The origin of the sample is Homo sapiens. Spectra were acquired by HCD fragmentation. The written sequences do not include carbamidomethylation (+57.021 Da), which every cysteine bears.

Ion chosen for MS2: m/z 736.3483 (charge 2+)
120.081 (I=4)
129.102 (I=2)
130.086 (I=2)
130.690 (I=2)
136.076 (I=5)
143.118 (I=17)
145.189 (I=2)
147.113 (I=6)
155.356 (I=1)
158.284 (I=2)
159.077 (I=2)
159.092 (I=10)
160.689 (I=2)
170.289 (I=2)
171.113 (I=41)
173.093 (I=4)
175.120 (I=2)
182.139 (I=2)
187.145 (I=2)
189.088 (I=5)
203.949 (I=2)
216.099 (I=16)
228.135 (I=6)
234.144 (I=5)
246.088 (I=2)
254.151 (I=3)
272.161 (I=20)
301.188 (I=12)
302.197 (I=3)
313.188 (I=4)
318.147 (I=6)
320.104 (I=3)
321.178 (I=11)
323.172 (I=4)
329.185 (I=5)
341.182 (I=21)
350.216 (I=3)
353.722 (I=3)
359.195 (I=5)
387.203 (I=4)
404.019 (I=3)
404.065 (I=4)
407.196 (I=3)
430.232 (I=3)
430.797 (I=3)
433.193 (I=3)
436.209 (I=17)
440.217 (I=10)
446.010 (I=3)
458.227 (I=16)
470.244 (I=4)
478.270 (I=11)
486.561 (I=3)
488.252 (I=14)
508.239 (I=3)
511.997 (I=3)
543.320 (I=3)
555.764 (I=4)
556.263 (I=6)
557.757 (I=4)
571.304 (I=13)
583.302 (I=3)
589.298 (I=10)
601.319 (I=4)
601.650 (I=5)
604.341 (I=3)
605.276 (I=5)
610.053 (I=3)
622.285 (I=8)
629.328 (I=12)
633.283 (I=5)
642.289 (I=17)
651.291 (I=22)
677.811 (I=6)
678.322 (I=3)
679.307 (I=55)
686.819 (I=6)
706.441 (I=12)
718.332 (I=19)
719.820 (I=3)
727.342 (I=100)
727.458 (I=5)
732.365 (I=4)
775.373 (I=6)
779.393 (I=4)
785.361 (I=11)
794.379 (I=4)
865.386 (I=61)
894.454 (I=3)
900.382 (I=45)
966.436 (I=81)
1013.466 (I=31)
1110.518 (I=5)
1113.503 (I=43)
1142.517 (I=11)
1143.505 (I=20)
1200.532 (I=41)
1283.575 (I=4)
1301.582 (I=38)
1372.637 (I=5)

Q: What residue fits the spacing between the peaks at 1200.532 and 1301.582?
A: A residue mass of 101.048, that of threonine (T), matches the observed gap of 101.050.

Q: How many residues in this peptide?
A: Residues: 13.

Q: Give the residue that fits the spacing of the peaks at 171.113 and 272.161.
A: They sit 101.048 apart, and that matches threonine (T) (residue mass 101.048).

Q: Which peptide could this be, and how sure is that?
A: VATSFTWGWDSSK
Certainty: very strong

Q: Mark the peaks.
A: 120.081 is immonium F | 129.102 is y1-H2O | 130.086 is y1-NH3 | 143.118 is a2 | 147.113 is y1 | 159.092 is immonium W | 171.113 is b2 | 173.093 is internal AT | 189.088 is internal TS | 234.144 is y2 | 254.151 is b3-H2O | 272.161 is b3 | 321.178 is y3 | 341.182 is b4-H2O | 359.195 is b4 | 407.196 is internal ATSF | 433.193 is y7^2+ | 436.209 is y4 | 488.252 is b5-H2O | 589.298 is b6-H2O | 622.285 is y5 | 642.289 is y11-H2O^2+ | 651.291 is y11^2+ | 677.811 is y12-H2O^2+ | 679.307 is y6 | 686.819 is y12^2+ | 727.342 is precursor-H2O^2+ | 775.373 is b7-H2O | 865.386 is y7 | 966.436 is y8 | 1113.503 is y9 | 1200.532 is y10 | 1283.575 is y11-H2O | 1301.582 is y11